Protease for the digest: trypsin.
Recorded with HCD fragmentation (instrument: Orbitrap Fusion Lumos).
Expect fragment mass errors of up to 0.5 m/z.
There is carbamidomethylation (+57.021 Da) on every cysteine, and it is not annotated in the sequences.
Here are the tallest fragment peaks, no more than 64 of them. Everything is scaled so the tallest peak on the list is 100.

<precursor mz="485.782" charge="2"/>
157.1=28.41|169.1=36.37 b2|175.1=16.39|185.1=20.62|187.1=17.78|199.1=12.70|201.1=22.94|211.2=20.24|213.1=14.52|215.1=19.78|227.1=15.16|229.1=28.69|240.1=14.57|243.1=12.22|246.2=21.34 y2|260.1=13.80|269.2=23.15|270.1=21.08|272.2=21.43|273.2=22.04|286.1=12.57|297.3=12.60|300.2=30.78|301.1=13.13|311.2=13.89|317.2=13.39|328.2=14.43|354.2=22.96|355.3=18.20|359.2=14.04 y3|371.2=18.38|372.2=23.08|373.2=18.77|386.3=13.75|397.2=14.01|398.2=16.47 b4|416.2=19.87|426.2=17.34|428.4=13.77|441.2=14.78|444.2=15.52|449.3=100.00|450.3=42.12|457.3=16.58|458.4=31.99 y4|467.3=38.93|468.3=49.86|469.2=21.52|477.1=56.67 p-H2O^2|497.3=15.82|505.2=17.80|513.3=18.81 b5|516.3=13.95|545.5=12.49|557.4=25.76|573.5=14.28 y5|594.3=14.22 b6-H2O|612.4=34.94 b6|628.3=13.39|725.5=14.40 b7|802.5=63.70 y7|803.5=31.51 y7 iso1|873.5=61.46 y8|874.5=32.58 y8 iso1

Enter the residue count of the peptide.
9 residues.

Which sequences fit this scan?
1. PATQDVIVK (high, 99%)

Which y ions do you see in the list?
y2, y3, y4, y5, y7 and y8.

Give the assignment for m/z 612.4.
m/z 612.4 represents b6, namely the first 6 residues (PATQDV), charge 1+.

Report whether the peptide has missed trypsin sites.
It has none.

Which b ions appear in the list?
b2, b4, b5, b6 and b7.